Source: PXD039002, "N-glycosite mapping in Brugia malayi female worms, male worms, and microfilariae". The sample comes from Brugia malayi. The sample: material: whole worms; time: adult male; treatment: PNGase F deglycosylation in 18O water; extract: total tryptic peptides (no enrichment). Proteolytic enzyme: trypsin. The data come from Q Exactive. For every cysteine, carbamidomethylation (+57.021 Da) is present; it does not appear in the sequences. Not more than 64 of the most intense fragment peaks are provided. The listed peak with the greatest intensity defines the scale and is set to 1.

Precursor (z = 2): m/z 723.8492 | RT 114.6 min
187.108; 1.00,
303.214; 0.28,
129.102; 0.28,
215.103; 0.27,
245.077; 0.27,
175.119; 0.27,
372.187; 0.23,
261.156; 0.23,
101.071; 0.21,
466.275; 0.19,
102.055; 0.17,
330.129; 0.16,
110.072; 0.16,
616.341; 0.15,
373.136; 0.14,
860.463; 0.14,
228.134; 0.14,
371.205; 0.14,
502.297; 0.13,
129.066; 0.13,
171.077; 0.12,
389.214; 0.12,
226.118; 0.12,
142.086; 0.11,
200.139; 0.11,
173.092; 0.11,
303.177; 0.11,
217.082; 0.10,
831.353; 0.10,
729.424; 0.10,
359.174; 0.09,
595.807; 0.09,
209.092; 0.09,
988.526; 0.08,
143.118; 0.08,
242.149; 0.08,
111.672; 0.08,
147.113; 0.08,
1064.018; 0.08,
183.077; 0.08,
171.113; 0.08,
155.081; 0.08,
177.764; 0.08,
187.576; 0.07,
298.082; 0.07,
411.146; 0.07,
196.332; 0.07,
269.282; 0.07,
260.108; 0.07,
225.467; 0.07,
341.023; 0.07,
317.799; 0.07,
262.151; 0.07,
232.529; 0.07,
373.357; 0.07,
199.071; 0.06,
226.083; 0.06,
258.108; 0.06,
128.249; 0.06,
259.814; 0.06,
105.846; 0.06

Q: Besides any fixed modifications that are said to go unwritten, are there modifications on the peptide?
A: No.

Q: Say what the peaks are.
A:
y1: 147.113
y2: 261.156
y3: 389.214
y4: 502.297
y5: 616.341
y6: 729.424
y7: 860.463
y8: 988.526
b2: 215.103
b3: 330.129
b7: 831.353
y1-H2O: 129.102
y3-H2O: 371.205
y3-NH3: 372.187
a2: 187.108
int. MLN: 359.174
int. DEQ: 373.136
imm. Q: 101.071
imm. E: 102.055

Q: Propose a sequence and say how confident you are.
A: DVDEQMLNIQNK - confident, 99%

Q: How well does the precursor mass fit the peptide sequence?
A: Error in ppm: +1.2 (calculated m/z 723.8483).